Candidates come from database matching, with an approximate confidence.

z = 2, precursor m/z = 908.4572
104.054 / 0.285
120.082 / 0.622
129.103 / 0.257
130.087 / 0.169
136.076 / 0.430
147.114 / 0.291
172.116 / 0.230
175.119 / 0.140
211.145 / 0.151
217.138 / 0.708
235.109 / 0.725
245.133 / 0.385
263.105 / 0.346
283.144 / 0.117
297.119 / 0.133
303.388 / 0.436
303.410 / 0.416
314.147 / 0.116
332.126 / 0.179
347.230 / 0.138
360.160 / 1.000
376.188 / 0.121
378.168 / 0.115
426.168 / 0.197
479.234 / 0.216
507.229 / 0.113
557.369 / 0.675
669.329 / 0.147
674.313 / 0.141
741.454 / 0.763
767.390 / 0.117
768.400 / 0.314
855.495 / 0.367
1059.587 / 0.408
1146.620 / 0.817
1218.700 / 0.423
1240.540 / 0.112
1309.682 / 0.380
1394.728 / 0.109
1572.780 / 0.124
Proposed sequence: MLDFYSGFNPSPLSIK [very strong, 99%]
Mods: none | Monoisotopic mass: 1814.8913 Da | Taxon: Drosophila melanogaster | Neutral mass: 1814.900 Da
Peak labels: 104.05 [immonium M], 120.08 [immonium F], 129.10 [y1-H2O+], 130.09 [y1-NH3+], 136.08 [immonium Y], 147.11 [y1+], 211.15 [int PL], 217.14 [a2+], 235.11 [int DF-CO], 245.13 [b2+], 263.11 [int DF], 347.23 [y3+], 360.16 [b3+], 376.19 [int LDF], 426.17 [int DFY], 479.23 [a4+], 507.23 [b4+], 557.37 [y5+], 741.45 [y7+], 855.50 [y8+], 1059.59 [y10+], 1146.62 [y11+], 1309.68 [y12+]

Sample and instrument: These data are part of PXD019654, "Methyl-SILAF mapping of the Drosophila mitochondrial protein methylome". The sample material stems from Drosophila melanogaster. Proteins were digested with trypsin. The fragmentation method was HCD.